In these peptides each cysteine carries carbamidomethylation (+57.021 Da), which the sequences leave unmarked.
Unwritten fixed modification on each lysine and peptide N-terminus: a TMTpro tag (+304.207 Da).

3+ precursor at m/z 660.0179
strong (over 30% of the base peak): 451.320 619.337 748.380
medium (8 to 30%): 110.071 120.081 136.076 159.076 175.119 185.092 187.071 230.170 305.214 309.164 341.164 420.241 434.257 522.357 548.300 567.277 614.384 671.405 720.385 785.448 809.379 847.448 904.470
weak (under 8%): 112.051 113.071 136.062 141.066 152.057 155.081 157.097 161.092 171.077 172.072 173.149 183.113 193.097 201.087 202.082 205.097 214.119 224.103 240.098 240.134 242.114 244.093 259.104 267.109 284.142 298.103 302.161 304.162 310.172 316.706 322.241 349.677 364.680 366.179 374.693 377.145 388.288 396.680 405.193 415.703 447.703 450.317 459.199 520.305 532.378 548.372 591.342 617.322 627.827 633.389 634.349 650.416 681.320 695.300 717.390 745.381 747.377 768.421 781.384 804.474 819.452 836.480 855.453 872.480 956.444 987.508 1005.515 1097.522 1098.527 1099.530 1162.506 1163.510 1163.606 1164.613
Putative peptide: ENAEVGTTSNGYK
Confidence: near certain
PTMs: only the fixed ones; Elemental formula: C72[13C]14H138N18[15N]4O30; Calculated mass: 1977.0300 Da; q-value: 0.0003; Protein match: Desmocollin-2 (DSC2, Q02487); Location: 482-494; Measured neutral mass: 1977.032 Da; Stretches of unproven order: none
Fragment annotation:
136.076  Imm-Y
141.066  int(GT-H2O)
157.097  int(VG)
159.076  int(GT)
172.072  int(NG)
201.087  int(AE)
202.082  int(SN)
259.104  int(SNG)
305.214  tag ion
434.257  b1+
451.320  y1+
520.305  a2+
548.300  b2+
591.342  a3+
614.384  y2+
619.337  b3+
671.405  y3+
720.385  a4+
748.380  b4+
768.421  y4-NH3+
785.448  y4+
819.452  a5+
847.448  b5+
855.453  y5-NH3+
872.480  y5+
904.470  b6+
987.508  b7-H2O+
1005.515  b7+

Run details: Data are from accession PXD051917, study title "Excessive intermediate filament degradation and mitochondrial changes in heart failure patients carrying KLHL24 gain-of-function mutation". The sample was taken from Homo sapiens. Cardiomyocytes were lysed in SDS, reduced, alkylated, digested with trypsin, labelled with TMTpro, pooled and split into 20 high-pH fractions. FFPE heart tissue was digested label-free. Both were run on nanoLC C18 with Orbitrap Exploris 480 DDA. Cleavage enzyme: trypsin. Precursors were fragmented using HCD; instrument: Orbitrap Exploris 480.